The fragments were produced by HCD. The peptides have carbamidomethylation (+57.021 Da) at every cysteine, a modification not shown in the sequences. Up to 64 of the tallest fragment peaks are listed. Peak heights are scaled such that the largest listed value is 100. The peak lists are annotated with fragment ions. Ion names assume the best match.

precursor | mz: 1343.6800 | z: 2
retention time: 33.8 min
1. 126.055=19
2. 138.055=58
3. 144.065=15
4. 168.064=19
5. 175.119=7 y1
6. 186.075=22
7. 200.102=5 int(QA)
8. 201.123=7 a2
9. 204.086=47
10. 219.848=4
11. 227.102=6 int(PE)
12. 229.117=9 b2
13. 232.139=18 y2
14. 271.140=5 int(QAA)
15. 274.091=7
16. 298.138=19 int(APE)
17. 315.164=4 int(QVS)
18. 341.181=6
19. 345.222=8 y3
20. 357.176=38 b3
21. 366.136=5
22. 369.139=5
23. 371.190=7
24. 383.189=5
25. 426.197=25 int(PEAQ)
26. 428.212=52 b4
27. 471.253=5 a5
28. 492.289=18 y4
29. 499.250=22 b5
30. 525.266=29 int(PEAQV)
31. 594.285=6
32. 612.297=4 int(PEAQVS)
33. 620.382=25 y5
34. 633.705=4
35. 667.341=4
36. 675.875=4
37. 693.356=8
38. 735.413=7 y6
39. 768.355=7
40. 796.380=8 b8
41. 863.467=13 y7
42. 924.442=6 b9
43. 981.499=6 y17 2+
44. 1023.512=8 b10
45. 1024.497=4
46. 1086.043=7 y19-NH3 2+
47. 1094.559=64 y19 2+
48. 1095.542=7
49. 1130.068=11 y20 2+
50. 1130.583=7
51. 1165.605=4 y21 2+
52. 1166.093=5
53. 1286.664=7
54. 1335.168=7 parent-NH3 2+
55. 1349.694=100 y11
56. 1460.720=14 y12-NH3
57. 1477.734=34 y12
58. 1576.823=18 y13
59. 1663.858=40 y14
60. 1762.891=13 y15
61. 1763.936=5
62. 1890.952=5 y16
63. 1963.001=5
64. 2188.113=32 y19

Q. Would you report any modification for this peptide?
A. The answer is no.

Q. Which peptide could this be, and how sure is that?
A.
- DLQAAPEAQVSVQPNFQQDKFLGR, firm, 99%

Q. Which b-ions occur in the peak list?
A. b2, b3, b4, b5, b8, b9 and b10.

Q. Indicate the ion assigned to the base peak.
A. The ion observed at m/z 1349.694 is y11. It represents the last 11 residues (PNFQQDKFLGR), charge 1+.